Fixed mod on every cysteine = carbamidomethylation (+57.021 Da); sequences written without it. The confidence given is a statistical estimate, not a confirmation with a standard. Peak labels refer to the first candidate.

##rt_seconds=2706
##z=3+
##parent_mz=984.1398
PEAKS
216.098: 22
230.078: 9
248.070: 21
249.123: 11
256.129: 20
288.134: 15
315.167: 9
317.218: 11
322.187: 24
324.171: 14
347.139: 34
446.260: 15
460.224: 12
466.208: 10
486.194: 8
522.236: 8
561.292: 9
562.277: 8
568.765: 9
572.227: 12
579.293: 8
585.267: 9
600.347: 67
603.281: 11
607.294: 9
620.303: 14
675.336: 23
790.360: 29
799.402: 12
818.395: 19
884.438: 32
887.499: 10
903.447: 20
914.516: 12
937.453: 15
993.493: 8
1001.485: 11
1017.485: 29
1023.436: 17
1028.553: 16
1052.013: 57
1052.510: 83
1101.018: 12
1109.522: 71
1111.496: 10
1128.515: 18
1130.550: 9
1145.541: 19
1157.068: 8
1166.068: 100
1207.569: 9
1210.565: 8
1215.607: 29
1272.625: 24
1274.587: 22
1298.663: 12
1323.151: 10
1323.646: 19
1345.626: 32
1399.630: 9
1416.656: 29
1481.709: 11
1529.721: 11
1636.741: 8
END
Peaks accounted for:
322.187: y2
884.438: y6
1128.515: y8
799.402: y13²⁺
937.453: y15²⁺
1001.485: y16²⁺
1052.013: y17²⁺
1109.522: y18²⁺
1166.068: y19²⁺
1215.607: y20²⁺
1272.625: y21²⁺
1323.151: y22²⁺
620.303: b6
1111.496: y8-NH3
1210.565: y9-NH3
1323.646: y10-NH3
1481.709: y12-NH3
1101.018: y18-NH3²⁺
1157.068: y19-H2O²⁺
288.134: b3-H2O
603.281: b6-NH3
1207.569: b11-NH3
216.098: int TN
230.078: int DN
249.123: int FT
315.167: int TNV
1052.510: y17²⁺+i
Possible identities:
#1 ASFTNVIDTQFEVTGLVEDNRYEFR (confidence 90%)
PTMs: none | Molecular formula: C131H196N34O44 | Monoisotopic mass: 2949.4145 Da | Matched intensity: 51% | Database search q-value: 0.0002 | Precursor neutral mass: 2949.398 Da | Order taken from the database: A1-F3, F11-E12, V13-V17, E18-D19, N20-E23, F24-R25

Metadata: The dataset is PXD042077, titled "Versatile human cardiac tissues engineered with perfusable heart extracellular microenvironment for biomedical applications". The specimen is from Sus scrofa domesticus. Decellularized porcine heart extracellular matrix (HEM) hydrogel, used as a scaffold for engineered human cardiac tissues, was profiled by bottom-up proteomics. The design tests reproducibility across production batches from one donor (A#1–A#3) and across different donor hearts (A, B, C). The sample: material: decellularized heart extracellular matrix hydrogel. Proteins were digested with trypsin. The measurements used Q Exactive HF as the mass spectrometer and HCD for fragmentation.